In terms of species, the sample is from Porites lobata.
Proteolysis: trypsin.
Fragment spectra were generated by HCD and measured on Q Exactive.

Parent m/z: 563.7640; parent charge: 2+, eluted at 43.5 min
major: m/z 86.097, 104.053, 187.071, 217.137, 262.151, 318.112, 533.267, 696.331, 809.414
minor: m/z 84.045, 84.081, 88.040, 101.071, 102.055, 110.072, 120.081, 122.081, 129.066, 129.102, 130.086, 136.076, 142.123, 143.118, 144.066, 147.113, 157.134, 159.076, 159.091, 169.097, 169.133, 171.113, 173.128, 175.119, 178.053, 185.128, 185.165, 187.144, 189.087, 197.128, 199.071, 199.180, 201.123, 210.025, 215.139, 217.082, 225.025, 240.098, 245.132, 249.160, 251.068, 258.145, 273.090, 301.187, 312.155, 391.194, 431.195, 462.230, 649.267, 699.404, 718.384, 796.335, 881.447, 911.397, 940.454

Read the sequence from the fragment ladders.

Precursor (2+) at m/z 563.7640: neutral mass 1125.513 Da.

y ions read from the C-terminal end; the starting point is water plus a proton (19.018):
y1 175.119: +156.101 = R
y2 262.151: +87.032 = S
y3 391.194: +129.043 = E
y4 462.230: +71.036 = A
y5 533.267: +71.037 = A
y6 696.331: +163.064 = Y
y7 809.414: +113.083 = L/I
y8 940.454: +131.040 = M
What remains between the final y ion and the whole peptide (MH+)? 186.07 = a gap that may be W, or A + D, or E + G (this step gives no order)

b series, reading in from the N-terminus, initial value a proton (1.007):
b? 187.071: +186.064 = a gap that may be W, or A + D, or E + G (this step gives no order)
b? 318.112: +131.041 = M
b? 431.195: +113.083 = L/I

Together the steps give <gap 186.064>MLYAAESR, with each open stretch written as its mass. L stands for leucine or isoleucine, which have the same mass.

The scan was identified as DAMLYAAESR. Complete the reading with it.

186.064 Da is DA, whose residues add up to 186.064.
Peptide mass: 1125.512 Da (calculated).

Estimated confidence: 99%
Annotated peaks: 84.045 -> imm(E-H2O) | 86.097 -> imm(L/I) | 88.040 -> a1 | 102.055 -> imm(E) | 104.053 -> imm(M) | 136.076 -> imm(Y) | 159.076 -> a2 | 175.119 -> y1 | 187.071 -> b2 | 189.087 -> int(ES-CO) | 199.071 -> int(ES-H2O) | 217.082 -> int(ES) | 217.137 -> int(ML-CO) | 245.132 -> int(ML) | 262.151 -> y2 | 318.112 -> b3 | 391.194 -> y3 | 431.195 -> b4 | 462.230 -> y4 | 533.267 -> y5 | 696.331 -> y6 | 809.414 -> y7 | 940.454 -> y8